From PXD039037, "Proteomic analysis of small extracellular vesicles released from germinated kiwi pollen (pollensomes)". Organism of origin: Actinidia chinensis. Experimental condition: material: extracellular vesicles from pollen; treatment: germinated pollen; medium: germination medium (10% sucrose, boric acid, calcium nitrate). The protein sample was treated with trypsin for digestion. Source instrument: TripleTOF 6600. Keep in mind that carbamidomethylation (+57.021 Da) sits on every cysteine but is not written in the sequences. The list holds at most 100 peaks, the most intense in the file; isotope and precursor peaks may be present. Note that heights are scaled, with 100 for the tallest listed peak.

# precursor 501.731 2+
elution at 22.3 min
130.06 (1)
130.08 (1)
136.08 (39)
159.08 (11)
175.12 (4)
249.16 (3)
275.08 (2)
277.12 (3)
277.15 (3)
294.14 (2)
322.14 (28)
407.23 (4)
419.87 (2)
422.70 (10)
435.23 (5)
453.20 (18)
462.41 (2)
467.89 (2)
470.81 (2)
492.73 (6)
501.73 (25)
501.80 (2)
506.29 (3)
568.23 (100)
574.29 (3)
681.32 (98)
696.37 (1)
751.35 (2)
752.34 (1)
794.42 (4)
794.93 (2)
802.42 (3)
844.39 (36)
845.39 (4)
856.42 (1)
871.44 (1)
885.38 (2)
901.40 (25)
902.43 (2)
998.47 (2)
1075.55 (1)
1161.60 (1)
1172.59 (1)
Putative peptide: TGYIDYDR
Confidence: firm, 99%
Close rivals: none in contention
Modified residues: none
Elemental formula: C44H63N11O16
Monoisotopic mass: 1001.4454 Da
Intensity explained: 87%
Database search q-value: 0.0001
Neutral mass: 1001.447 Da
Annotated peaks:
136.08  imm(Y)
159.08  b2
175.12  y1
294.14  a3
322.14  b3
422.70  y6^2+
435.23  b4
453.20  y3
492.73  prec-H2O^2+
501.73  prec^2+
568.23  y4
681.32  y5
844.39  y6
845.39  y6 13C
901.40  y7